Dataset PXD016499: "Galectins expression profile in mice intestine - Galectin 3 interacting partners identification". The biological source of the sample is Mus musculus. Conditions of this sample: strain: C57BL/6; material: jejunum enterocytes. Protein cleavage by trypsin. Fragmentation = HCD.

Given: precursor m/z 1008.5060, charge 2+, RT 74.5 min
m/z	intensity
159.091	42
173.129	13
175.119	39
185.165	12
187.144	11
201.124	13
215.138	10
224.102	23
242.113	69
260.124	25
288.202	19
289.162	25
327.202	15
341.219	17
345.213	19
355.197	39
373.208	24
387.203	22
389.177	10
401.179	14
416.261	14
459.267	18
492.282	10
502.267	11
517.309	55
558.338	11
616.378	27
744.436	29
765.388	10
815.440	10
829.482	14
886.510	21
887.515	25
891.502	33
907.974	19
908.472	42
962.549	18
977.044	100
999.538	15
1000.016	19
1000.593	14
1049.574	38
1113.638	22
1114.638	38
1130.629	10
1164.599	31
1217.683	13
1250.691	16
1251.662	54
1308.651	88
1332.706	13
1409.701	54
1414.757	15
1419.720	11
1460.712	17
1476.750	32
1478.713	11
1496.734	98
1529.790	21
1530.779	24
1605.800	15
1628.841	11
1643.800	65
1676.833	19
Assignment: ASTIFSTGSDSAFQVTQIR [high, 99%]
Mods: none
Precursor mass error: +0.7 ppm
Bonds covered: 15 of 18
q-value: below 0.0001
Protein match: Zinc finger ZZ-type and EF-hand domain-containing protein 1 (Zzef1, Q5SSH7)
Protein positions: 568-586
Taxon: Mus musculus
Observed mass: 2014.997 Da
Order not fixed by the main ion series: A1-T3, G8-S9
Ions assigned:
mz,ion
175.119,y1
187.144,internal TI-CO
215.138,internal TI
242.113,b3-H2O
260.124,b3
288.202,y2
345.213,a4
355.197,b4-H2O
373.208,b4
416.261,y3
502.267,b5-H2O
517.309,y4
616.378,y5
744.436,y6
891.502,y7
962.549,y8
1049.574,y9
1164.599,y10
1308.651,y12
1409.701,y13
1478.713,y14-H2O
1496.734,y14
1643.800,y15
Likely interfering peptide: TVWVDYHNITQVVAVGGR, charge 2, m/z 1007.53; its peaks: b2 201.124, y3 289.162, b3 387.203, y5 459.267, y6 558.338, y9 886.510, y11 1113.638, y12 1250.691